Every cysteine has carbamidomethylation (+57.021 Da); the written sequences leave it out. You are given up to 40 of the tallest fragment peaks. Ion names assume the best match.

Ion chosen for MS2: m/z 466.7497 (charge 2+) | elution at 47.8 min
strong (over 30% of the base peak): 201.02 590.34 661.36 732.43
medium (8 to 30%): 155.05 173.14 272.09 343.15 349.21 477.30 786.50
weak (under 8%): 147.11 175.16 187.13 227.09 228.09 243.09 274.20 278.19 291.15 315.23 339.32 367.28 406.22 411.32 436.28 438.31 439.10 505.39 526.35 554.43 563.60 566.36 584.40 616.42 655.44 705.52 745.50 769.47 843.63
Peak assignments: y1 at 147.11 | y2 at 278.19 | y3 at 349.21 | y4 at 477.30 | y5 at 590.34 | y6 at 661.36 | y7 at 732.43 | b2 at 201.02 | b3 at 272.09 | b4 at 343.15 | b6 at 584.40 | b7 at 655.44 | b8 at 786.50 | b5-18 at 438.31 | b6-18 at 566.36 | a2 at 173.14 | a4 at 315.23
First choice: AEAALQAMK
Conf.: firm, 99%
Next best: none
Mass error: +5.5 ppm
Intensity explained: 80%
Cleavages seen: 7 of 8
Neutral mass: 931.485 Da

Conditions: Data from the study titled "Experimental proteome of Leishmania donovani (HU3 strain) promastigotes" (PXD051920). Biological source: Leishmania donovani. Digestion: trypsin. Spectra from LTQ Orbitrap Velos. Fragment masses are of low resolution, good to about 0.5 m/z.